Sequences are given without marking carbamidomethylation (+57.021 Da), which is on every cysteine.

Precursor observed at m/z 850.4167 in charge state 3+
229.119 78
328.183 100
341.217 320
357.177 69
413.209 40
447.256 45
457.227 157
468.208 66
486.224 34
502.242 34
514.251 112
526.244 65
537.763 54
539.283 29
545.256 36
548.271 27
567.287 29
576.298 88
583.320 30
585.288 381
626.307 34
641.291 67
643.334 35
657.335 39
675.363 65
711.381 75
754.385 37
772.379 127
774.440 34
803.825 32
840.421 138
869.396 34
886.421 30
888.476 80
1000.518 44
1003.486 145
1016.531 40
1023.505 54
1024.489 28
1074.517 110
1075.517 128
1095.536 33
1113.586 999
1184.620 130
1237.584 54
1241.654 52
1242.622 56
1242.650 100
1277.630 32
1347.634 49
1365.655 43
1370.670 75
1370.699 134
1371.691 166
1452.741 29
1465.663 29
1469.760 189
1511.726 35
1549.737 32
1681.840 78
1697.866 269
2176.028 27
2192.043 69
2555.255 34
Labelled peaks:
| m/z | ion |
|---|---|
| 229.119 | b2 |
| 341.217 | y3 |
| 357.177 | b3 |
| 502.242 | y8++ |
| 537.763 | y9++ |
| 545.256 | b5 |
| 583.320 | y5 |
| 641.291 | b6-H2O |
| 711.381 | y6 |
| 754.385 | b7-H2O |
| 772.379 | b7 |
| 840.421 | y7 |
| 869.396 | b8-NH3 |
| 886.421 | b8 |
| 1003.486 | y8 |
| 1074.517 | y9 |
| 1075.517 | y9 13C |
| 1095.536 | b10-H2O |
| 1237.584 | y10 |
| 1347.634 | y11-H2O |
| 1365.655 | y11 |
| 2176.028 | y19-NH3 |
Likeliest peptide: DIQTSNLNLNAQYAYEQNQPPK
Confidence in the match: 99%
PTMs: none; Calculated monoisotopic mass: 2548.2194 Da; Error: +3.5 ppm; Backbone bonds with an ion: 13 of 21; Taxon: Caulobacter vibrioides
Likely co-fragmented peptide: DLVEGAPQNVVENVSK/2 at m/z 849.44, with y4 447.256, b4 457.227, b5 514.251, y5 576.298, b6 585.288, y6 675.363, y7 774.440, y8 888.476, y9 1016.531, b10 1023.505, y10 1113.586, y11 1184.620, y12 1241.654, y13 1370.699, y14 1469.760

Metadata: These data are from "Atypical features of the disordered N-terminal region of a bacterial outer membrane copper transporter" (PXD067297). The biological material was derived from Caulobacter vibrioides NA1000. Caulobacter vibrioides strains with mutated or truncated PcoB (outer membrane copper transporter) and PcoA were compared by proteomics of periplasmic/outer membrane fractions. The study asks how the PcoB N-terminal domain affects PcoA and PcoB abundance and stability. Conditions of this sample: strain: NA1000; medium: PYE. For digestion, trypsin was used. The instrument used was timsTOF Pro.